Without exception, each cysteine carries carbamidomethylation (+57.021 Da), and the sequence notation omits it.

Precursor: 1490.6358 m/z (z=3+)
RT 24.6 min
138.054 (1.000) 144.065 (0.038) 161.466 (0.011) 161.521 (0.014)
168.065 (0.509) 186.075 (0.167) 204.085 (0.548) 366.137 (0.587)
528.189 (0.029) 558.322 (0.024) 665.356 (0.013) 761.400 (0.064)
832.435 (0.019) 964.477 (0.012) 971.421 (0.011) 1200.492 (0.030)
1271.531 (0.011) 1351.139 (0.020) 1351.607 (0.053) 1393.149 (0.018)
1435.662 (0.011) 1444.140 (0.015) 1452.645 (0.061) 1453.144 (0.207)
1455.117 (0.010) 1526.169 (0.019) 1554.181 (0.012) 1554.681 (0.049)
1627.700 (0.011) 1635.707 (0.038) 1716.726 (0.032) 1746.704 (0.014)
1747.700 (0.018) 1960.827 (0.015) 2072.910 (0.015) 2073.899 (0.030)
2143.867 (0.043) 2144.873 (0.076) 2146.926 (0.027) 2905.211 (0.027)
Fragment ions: none
Peptide call: unknown

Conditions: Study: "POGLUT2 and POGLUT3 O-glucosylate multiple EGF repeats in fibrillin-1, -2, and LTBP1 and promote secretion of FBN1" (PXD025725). The origin of the sample is Homo sapiens. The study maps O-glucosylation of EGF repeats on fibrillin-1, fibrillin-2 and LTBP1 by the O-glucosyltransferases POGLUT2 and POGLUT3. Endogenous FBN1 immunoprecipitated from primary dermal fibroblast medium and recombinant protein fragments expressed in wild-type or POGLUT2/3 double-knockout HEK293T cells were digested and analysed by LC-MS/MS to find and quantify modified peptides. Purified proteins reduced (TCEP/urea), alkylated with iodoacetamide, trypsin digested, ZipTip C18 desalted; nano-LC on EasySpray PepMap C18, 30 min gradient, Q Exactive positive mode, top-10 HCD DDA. Sample conditions: strain: HEK293T; material: recombinant protein purified from conditioned medium; genotype: wild type; protein: LTBP1. The enzyme used for digestion was trypsin. Spectra from Q Exactive, fragmentation method HCD.